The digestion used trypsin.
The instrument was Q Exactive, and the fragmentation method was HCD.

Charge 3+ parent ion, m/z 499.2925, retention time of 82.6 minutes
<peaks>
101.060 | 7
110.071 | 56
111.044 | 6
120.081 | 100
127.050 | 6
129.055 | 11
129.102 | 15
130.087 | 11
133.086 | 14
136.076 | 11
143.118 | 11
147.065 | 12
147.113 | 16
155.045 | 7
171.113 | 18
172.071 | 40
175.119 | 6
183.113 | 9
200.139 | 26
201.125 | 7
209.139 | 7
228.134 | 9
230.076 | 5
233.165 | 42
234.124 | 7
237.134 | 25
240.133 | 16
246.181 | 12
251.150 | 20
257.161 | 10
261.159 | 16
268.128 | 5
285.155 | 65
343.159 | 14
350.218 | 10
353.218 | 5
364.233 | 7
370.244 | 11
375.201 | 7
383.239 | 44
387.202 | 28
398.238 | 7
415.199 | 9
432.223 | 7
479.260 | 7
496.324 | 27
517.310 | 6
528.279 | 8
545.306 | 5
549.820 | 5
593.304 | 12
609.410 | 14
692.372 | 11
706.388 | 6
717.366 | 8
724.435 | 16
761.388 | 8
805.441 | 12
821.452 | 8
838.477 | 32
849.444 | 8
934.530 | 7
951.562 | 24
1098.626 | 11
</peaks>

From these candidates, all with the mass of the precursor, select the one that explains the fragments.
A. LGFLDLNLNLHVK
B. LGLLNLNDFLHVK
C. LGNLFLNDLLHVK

Candidate C, LGNLFLNDLLHVK. Matched fragment ions of the b and y series: 5 for A, 5 for B and 14 for C.

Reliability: high
Fragment annotation: 147.113 -> y1 | 246.181 -> y2 | 383.239 -> y3 | 496.324 -> y4 | 609.410 -> y5 | 724.435 -> y6 | 838.477 -> y7 | 951.562 -> y8 | 1098.626 -> y9 | 549.820 -> y9++ | 171.113 -> b2 | 285.155 -> b3 | 398.238 -> b4 | 545.306 -> b5 | 129.102 -> y1-H2O | 130.087 -> y1-NH3 | 821.452 -> y7-NH3 | 934.530 -> y8-NH3 | 268.128 -> b3-NH3 | 528.279 -> b5-NH3 | 143.118 -> a2 | 257.161 -> a3 | 370.244 -> a4 | 517.310 -> a5 | 172.071 -> int(GN) | 200.139 -> int(NL-CO) | 209.139 -> int(HV-CO) | 228.134 -> int(NL) | 230.076 -> int(ND) | 233.165 -> int(LF-CO) | 237.134 -> int(HV) | 251.150 -> int(LH) | 261.159 -> int(LF) | 343.159 -> int(LND) | 350.218 -> int(LHV) | 364.233 -> int(LLH) | 375.201 -> int(NLF) | 432.223 -> int(GNLF) | 479.260 -> int(DLLH) | 110.071 -> imm. H | 120.081 -> imm. F